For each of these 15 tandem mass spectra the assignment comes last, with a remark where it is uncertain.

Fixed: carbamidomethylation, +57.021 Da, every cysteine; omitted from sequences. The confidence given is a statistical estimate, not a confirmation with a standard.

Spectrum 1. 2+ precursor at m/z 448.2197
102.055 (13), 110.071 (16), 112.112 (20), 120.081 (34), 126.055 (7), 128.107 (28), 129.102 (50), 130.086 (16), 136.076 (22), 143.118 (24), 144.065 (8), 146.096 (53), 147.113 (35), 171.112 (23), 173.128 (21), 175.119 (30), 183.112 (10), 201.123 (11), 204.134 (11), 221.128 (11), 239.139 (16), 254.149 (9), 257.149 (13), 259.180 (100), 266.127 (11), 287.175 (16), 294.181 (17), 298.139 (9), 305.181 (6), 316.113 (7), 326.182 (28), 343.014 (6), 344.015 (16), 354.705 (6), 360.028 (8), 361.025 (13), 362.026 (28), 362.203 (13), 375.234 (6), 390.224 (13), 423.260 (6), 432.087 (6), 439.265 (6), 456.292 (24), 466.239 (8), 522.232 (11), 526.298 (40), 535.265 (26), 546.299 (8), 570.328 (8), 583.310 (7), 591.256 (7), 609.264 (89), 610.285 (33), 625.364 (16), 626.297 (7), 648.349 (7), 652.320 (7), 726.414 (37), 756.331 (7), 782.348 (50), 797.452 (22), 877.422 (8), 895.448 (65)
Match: (+26)-LFSCGTGK
Posterior probability: 75%
Alternative assignments: other (25%)
Annotated peaks: 147.113 y(1); 204.134 y(2); 305.181 y(3); 362.203 y(4); 522.232 y(5); 609.264 y(6); 756.331 y(7); 287.175 b(2); 591.256 b(5); 129.102 y(1)-H2O; 130.086 y(1)-NH3; 112.112 a(1); 259.180 a(2); 120.081 F immonium

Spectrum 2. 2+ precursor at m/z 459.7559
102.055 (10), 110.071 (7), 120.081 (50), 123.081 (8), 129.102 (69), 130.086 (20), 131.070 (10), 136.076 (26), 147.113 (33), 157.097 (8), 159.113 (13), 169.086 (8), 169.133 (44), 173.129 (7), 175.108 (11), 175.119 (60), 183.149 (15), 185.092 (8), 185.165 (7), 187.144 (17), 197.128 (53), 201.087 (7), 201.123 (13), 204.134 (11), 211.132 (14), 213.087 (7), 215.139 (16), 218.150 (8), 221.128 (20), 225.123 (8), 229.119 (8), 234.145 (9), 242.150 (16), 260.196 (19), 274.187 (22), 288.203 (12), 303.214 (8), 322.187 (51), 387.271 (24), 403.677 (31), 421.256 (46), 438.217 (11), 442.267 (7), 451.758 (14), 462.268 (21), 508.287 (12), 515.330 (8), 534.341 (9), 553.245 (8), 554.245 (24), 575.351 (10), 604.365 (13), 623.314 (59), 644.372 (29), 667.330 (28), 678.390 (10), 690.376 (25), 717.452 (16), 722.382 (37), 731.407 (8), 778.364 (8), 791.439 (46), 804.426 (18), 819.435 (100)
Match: LNDISSLR picked at isotope +1
Posterior probability: 80%
Alternative assignments: LNDLSLSR picked at isotope +1 (10%); other (10%)
More than one peptide fits the precursor and some of the fragments.
Annotated peaks (best match): 175.119 y(1); 288.203 y(2); 462.268 y(4); 575.351 y(5); 690.376 y(6); 804.426 y(7)

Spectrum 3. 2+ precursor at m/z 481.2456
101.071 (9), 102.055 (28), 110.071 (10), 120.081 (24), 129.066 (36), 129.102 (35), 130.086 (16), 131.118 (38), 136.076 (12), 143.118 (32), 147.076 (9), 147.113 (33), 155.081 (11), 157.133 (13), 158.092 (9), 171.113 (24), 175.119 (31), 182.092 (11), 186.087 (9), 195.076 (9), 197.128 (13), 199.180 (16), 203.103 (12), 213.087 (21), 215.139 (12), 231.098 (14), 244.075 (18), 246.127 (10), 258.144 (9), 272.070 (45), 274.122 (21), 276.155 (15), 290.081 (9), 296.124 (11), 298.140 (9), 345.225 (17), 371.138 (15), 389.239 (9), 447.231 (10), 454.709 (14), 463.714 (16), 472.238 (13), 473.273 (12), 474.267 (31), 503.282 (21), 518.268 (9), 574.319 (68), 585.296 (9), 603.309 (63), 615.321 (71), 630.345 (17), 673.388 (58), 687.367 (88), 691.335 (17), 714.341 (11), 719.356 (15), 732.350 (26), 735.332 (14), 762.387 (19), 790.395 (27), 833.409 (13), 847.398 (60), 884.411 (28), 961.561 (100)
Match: QAFPATGNR
Posterior probability: 90%
Alternative assignments: nothing close
Mods: none
Molecular formula: C41H64N14O13
Annotated peaks: 175.119 y(1); 447.231 y(4); 518.268 y(5); 615.321 y(6); 762.387 y(7); 158.092 y(1)-NH3; 182.092 b(2)-H2O; 101.071 a(1); 472.238 precursor-H2O^2; 120.081 F immonium

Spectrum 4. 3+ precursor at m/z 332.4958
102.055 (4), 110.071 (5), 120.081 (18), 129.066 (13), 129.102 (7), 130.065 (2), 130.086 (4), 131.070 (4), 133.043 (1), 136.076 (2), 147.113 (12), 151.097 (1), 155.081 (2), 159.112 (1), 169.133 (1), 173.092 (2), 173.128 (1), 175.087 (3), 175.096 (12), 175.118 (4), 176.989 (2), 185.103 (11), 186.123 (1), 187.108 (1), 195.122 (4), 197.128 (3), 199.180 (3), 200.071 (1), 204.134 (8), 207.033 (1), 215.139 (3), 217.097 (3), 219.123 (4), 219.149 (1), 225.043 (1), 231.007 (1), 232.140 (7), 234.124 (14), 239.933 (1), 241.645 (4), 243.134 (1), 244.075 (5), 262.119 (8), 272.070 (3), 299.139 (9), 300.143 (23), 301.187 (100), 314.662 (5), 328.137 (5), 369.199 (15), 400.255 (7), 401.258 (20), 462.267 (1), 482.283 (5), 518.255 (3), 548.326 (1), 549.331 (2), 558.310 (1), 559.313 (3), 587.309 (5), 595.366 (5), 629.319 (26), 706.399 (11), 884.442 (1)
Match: ECE(-h2o)LIHGR
Posterior probability: 55%
Alternative assignments: E(-h2o)CELIHGR (35%)
The peaks do not settle the modification site.
Annotated peaks (best match): 175.118 y(1); 232.140 y(2); 369.199 y(3); 185.103 y(3)^2; 482.283 y(4); 241.645 y(4)^2; 595.366 y(5); 706.399 y(6); 272.070 b(2)-H2O; 102.055 a(1); 110.071 H immonium; 133.043 C(cam) immonium

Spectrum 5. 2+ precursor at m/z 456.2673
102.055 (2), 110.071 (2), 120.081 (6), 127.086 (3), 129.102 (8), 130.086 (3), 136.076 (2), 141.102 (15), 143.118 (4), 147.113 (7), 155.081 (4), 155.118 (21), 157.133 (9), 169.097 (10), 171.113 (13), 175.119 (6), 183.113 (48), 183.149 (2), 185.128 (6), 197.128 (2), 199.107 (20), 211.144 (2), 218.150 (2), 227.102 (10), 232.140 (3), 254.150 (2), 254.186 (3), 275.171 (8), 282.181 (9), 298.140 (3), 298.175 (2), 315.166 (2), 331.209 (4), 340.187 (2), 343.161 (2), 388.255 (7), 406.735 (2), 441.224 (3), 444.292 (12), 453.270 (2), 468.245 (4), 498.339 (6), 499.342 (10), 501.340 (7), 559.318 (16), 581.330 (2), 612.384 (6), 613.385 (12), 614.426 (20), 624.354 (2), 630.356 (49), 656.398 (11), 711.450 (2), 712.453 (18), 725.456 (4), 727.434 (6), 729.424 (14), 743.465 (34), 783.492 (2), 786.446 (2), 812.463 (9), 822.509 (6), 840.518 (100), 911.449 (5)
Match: (+26)-VGVADIVGR
Posterior probability: 70%
Alternative assignments: other (30%)
Annotated peaks: 175.119 y(1); 232.140 y(2); 331.209 y(3); 444.292 y(4); 559.318 y(5); 630.356 y(6); 729.424 y(7); 786.446 y(8); 183.113 b(2); 282.181 b(3); 468.245 b(5); 581.330 b(6); 155.118 a(2); 254.186 a(3); 343.161 int. GVAD

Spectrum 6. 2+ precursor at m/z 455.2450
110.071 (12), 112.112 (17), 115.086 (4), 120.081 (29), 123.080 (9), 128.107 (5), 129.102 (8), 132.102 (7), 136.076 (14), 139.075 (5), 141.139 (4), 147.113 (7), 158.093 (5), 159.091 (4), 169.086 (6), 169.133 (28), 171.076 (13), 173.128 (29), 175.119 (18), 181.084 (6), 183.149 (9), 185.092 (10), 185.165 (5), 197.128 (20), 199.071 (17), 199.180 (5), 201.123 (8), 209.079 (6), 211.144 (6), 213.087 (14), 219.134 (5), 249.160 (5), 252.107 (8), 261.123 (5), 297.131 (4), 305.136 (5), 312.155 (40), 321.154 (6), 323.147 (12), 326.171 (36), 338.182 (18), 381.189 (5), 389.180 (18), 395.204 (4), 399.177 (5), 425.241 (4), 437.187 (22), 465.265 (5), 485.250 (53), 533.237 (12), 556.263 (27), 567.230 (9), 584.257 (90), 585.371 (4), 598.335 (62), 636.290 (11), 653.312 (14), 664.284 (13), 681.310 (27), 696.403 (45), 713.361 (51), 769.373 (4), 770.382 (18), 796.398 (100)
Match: (+26)-LGDLFYR
Posterior probability: 85%
Alternative assignments: other (15%)
Mods: an acetaldehyde adduct on the N-terminus
Annotated peaks: 175.119 y(1); 338.182 y(2); 485.250 y(3); 598.335 y(4); 713.361 y(5); 770.382 y(6); 197.128 b(2); 312.155 b(3); 425.241 b(4); 158.093 y(1)-NH3; 321.154 y(2)-NH3; 112.112 a(1); 169.133 a(2); 120.081 F immonium; 136.076 Y immonium

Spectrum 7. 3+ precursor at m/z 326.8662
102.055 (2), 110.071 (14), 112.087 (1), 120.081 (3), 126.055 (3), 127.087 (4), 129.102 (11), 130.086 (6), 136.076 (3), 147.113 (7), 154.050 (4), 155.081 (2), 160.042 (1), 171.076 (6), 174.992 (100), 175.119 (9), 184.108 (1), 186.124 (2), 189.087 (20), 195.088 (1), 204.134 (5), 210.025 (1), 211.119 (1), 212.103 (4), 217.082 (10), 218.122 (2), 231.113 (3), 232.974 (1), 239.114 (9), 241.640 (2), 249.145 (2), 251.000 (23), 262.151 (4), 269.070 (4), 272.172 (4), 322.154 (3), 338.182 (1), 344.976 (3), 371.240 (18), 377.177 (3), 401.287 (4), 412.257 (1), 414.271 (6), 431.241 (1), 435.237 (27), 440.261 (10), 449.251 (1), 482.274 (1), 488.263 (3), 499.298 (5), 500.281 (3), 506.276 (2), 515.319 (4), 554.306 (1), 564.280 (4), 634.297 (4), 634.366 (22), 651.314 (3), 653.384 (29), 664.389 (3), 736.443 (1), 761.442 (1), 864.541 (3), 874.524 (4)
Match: NKRPAPPAK
Posterior probability: 85%
Alternative assignments: other (15%)
Mods: none
Molecular formula: C43H75N15O11
Annotated peaks: 147.113 y(1); 412.257 y(4); 736.443 y(7); 864.541 y(8); 664.389 b(6); 761.442 b(7); 129.102 y(1)-H2O; 130.086 y(1)-NH3; 112.087 R-NH3 immonium

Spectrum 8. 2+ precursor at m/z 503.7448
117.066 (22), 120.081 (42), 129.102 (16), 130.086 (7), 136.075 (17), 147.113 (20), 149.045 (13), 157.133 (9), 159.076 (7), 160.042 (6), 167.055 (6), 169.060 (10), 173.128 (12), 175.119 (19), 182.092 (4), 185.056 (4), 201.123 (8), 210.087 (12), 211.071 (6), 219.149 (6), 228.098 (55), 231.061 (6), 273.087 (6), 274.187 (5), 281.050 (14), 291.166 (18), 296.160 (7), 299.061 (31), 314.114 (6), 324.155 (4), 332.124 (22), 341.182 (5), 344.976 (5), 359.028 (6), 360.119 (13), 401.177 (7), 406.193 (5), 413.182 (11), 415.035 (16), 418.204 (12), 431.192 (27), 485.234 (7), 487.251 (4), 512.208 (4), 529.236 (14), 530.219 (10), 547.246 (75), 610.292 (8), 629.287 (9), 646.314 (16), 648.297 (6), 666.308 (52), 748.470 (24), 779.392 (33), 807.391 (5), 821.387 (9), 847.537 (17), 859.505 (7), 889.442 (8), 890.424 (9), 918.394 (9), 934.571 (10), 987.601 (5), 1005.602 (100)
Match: (ac)-GQIYPDGSK
Posterior probability: 80%
Alternative assignments: other (20%)
Annotated peaks: 147.113 y(1); 291.166 y(3); 406.193 y(4); 666.308 y(6); 779.392 y(7); 228.098 b(2); 341.182 b(3); 129.102 y(1)-H2O; 130.086 y(1)-NH3; 485.234 y(5)-H2O; 648.297 y(6)-H2O; 889.442 y(8)-H2O; 890.424 y(8)-NH3; 210.087 b(2)-H2O; 211.071 b(2)-NH3; 324.155 b(3)-NH3; 136.075 Y immonium

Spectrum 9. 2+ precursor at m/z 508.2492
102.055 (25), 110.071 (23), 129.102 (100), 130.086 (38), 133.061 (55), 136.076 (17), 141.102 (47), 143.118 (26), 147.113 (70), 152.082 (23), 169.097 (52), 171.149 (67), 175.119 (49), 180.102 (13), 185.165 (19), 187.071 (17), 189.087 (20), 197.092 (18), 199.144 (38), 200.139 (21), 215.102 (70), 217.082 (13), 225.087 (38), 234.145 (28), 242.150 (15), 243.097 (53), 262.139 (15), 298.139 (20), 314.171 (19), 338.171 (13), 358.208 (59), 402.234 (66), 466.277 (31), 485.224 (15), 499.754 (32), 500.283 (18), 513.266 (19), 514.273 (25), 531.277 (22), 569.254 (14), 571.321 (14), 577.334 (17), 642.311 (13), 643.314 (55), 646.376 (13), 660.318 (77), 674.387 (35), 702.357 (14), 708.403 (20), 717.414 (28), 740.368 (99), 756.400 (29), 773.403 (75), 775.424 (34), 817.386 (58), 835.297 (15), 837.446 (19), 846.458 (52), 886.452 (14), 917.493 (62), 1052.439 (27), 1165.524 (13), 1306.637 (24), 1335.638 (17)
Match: (+26)-ESLEEPSAK
Posterior probability: 80%
Alternative assignments: other (20%)
Annotated peaks: 147.113 y(1); 402.234 y(4); 531.277 y(5); 660.318 y(6); 773.403 y(7); 243.097 b(2); 485.224 b(4); 129.102 y(1)-H2O; 130.086 y(1)-NH3; 200.139 y(2)-H2O; 513.266 y(5)-H2O; 642.311 y(6)-H2O; 225.087 b(2)-H2O; 338.171 b(3)-H2O; 215.102 a(2); 102.055 E immonium

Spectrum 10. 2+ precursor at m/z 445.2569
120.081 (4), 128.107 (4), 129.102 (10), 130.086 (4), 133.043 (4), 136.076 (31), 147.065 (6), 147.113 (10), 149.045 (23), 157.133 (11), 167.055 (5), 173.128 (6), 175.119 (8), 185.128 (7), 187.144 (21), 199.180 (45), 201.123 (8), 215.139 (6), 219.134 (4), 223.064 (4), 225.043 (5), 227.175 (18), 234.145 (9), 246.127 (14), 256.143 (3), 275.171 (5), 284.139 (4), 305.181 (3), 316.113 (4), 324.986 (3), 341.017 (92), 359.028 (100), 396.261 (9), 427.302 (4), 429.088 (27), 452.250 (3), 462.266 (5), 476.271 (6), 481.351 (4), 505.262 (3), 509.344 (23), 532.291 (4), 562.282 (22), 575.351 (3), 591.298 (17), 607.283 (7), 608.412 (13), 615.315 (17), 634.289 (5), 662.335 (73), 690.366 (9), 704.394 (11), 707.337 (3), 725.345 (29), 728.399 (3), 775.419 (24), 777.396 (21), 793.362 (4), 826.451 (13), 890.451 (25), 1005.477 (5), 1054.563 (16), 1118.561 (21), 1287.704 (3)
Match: LLADELSK picked at isotope +1
Posterior probability: 99%
Alternative assignments: nothing close
Mods: none
Molecular formula: C39H69N9O14
From protein: Actin-related protein 7 (LOC107767424, A0A1S3XPP7)
Annotated peaks: 147.113 y(1); 234.145 y(2); 476.271 y(4); 591.298 y(5); 662.335 y(6); 775.419 y(7); 227.175 b(2); 129.102 y(1)-H2O; 130.086 y(1)-NH3; 199.180 a(2); 316.113 int. ADE

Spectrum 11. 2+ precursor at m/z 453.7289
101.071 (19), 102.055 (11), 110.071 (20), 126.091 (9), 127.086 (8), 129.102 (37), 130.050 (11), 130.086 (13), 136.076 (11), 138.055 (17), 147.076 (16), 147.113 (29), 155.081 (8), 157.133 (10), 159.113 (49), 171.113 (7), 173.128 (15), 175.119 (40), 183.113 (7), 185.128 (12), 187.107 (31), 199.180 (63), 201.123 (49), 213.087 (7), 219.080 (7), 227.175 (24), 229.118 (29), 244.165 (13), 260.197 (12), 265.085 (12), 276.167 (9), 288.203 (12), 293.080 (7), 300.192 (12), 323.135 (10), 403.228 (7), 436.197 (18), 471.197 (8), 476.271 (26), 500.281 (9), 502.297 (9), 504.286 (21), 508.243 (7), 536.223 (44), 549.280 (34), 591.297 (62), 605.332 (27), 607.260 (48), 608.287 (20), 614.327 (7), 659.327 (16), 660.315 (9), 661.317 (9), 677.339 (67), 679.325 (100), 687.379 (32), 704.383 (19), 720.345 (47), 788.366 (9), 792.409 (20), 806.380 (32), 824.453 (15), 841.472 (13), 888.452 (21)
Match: VEQLCTR picked at isotope +1
Posterior probability: 99%
Alternative assignments: nothing close
Mods: only the fixed ones
Molecular formula: C36H64N12O13S
Annotated peaks: 175.119 y(1); 276.167 y(2); 436.197 y(3); 549.280 y(4); 677.339 y(5); 806.380 y(6); 229.118 b(2); 659.327 y(5)-H2O; 660.315 y(5)-NH3; 788.366 y(6)-H2O; 201.123 a(2); 101.071 Q immonium; 102.055 E immonium; 661.317 y(5)-NH3 13C

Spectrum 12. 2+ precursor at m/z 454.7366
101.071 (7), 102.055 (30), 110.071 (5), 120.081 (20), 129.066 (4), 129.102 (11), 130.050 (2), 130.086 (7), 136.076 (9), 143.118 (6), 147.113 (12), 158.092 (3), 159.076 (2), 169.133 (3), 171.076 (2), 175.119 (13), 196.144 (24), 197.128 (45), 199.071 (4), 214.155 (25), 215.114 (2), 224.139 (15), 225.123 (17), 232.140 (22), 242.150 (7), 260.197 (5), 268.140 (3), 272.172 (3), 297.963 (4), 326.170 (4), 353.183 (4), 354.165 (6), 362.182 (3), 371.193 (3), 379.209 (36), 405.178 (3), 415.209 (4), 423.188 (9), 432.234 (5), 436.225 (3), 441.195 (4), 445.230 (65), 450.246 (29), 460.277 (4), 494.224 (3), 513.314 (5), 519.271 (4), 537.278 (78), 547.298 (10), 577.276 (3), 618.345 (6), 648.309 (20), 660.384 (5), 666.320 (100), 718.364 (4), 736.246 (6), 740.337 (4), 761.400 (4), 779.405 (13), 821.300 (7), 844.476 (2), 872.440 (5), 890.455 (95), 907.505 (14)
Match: QLESAFGR picked at isotope +1
Posterior probability: 99%
Alternative assignments: nothing close
Mods: none
Molecular formula: C39H62N12O13
Annotated peaks: 175.119 y(1); 232.140 y(2); 379.209 y(3); 450.246 y(4); 537.278 y(5); 666.320 y(6); 779.405 y(7); 242.150 b(2); 371.193 b(3); 158.092 y(1)-NH3; 215.114 y(2)-NH3; 362.182 y(3)-NH3; 432.234 y(4)-H2O; 519.271 y(5)-H2O; 648.309 y(6)-H2O; 761.400 y(7)-H2O; 224.139 b(2)-H2O; 225.123 b(2)-NH3; 353.183 b(3)-H2O; 354.165 b(3)-NH3; 441.195 b(4)-NH3; 101.071 a(1); 214.155 a(2); 445.230 precursor-H2O^2; 159.076 int. SA; 102.055 E immonium; 120.081 F immonium

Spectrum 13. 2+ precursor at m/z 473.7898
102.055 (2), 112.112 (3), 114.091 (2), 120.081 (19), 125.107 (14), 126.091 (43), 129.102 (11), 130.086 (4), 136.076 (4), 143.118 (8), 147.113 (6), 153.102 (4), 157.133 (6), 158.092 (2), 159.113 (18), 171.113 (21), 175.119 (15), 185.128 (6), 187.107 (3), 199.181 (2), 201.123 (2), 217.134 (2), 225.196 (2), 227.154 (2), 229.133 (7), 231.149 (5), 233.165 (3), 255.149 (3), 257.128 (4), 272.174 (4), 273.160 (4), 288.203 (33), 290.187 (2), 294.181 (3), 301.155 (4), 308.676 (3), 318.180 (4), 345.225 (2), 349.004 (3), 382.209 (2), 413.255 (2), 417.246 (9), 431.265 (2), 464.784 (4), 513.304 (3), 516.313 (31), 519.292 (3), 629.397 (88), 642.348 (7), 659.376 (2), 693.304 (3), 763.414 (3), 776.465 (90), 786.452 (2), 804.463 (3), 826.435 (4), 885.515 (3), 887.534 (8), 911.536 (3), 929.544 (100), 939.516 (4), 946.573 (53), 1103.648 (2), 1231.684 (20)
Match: (ac)-KFLVELR
Posterior probability: 90%
Alternative assignments: nothing close
Mods: acetylation on the N-terminus
Molecular formula: C45H75N11O11
Annotated peaks: 175.119 y(1); 288.203 y(2); 417.246 y(3); 516.313 y(4); 629.397 y(5); 776.465 y(6); 171.113 b(1); 318.180 b(2); 431.265 b(3); 659.376 b(5); 158.092 y(1)-NH3; 301.155 b(2)-NH3; 413.255 b(3)-H2O; 513.304 b(4)-NH3; 642.348 b(5)-NH3; 143.118 a(1); 290.187 a(2); 464.784 precursor-H2O^2; 946.573 precursor; 102.055 E immonium; 120.081 F immonium

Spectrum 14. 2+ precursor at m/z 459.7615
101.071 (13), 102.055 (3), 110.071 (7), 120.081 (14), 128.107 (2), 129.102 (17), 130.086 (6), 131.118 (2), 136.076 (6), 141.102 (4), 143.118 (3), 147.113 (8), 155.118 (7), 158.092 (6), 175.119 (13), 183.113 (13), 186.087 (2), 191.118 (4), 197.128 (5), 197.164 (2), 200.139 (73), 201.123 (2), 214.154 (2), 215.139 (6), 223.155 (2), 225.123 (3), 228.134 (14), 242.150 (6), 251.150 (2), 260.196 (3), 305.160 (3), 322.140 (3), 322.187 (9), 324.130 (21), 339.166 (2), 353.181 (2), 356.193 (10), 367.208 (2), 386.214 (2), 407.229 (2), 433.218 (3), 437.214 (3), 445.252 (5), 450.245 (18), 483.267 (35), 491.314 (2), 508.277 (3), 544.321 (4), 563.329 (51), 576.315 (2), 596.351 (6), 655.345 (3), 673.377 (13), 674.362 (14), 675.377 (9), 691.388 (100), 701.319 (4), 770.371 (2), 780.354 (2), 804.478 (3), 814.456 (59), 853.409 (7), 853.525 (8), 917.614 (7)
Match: NLQLQFR
Posterior probability: 99%
Alternative assignments: nothing close
Mods: none
Molecular formula: C41H67N13O11
Annotated peaks: 175.119 y(1); 322.187 y(2); 450.245 y(3); 563.329 y(4); 691.388 y(5); 804.478 y(6); 228.134 b(2); 356.193 b(3); 158.092 y(1)-NH3; 305.160 y(2)-NH3; 433.218 y(3)-NH3; 674.362 y(5)-NH3; 339.166 b(3)-NH3; 200.139 a(2); 214.154 int. LQ-CO; 242.150 int. LQ; 101.071 Q immonium; 120.081 F immonium

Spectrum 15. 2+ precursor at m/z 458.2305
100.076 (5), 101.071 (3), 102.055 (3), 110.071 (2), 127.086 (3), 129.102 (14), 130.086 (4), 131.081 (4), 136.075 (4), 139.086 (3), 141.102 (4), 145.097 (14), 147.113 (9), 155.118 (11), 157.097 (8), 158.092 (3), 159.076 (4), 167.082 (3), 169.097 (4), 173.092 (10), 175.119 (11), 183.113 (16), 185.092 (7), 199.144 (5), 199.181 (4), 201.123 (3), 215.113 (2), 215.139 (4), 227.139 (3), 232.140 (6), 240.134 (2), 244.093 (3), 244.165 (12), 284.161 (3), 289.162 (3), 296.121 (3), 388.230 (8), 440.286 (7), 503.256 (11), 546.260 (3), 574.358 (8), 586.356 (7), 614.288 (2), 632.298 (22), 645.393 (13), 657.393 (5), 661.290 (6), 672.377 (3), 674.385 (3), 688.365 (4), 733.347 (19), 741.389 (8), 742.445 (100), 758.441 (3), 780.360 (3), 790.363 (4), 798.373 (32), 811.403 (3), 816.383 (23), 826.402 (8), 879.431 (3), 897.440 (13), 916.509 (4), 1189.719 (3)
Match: (+26)-VGTEDVNR
Posterior probability: 30%
Alternative assignments: other (70%)
Annotated peaks: 175.119 y(1); 289.162 y(2); 388.230 y(3); 503.256 y(4); 632.298 y(5); 733.347 y(6); 790.363 y(7); 183.113 b(2); 284.161 b(3); 158.092 y(1)-NH3; 614.288 y(5)-H2O; 155.118 a(2); 102.055 E immonium

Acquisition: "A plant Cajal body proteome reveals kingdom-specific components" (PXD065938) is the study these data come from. This sample is of Nicotiana benthamiana origin. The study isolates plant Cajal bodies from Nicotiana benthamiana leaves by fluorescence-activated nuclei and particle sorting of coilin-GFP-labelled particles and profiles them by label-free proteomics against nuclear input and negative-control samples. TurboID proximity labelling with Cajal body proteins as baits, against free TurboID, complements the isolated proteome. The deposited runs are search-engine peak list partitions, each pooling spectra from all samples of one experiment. The protease used was trypsin. The peak lists were processed by MaxQuant, which moves fragments of known charge to their 1+ m/z.